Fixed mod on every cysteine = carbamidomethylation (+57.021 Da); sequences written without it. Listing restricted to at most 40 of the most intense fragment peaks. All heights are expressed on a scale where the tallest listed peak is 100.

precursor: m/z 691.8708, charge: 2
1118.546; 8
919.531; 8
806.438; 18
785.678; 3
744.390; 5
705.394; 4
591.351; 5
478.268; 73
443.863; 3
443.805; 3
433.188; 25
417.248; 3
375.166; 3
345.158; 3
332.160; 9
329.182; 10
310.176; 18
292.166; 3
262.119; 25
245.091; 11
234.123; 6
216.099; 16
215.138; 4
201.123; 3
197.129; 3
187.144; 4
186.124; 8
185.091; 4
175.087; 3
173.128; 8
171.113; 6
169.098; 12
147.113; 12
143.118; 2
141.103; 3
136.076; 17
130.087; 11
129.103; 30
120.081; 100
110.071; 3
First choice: FNTTITNLPAYK
Reliability: near certain, 99%
Modified residues: none
Chemical formula: C64H99N15O19
Monoisotopic mass: 1381.7242 Da
Mass error: +2.1 ppm
Bond coverage: 8 of 11
From protein: Ribose/galactose/methyl galactoside import ATP-binding protein (mglA, A0A0B7GQP1)
Order not shown by the fragments: F1-N2, P9-A10
What each peak is: 147.113 y1; 310.176 y2; 478.268 y4; 591.351 y5; 705.394 y6; 806.438 y7; 919.531 y8; 262.119 b2; 129.103 y1-H2O; 130.087 y1-NH3; 292.166 y2-H2O; 245.091 b2-NH3; 345.158 b3-H2O; 234.123 a2; 141.103 internal-PA-CO; 169.098 internal-PA; 187.144 internal-TI-CO; 197.129 internal-TI-H2O; 215.138 internal-TI; 216.099 internal-NT; 329.182 internal-ITN; 332.160 internal-PAY; 120.081 Imm-F; 136.076 Imm-Y

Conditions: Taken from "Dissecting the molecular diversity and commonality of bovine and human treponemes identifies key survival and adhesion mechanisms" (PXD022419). Protein cleavage by trypsin. Acquired on Q Exactive.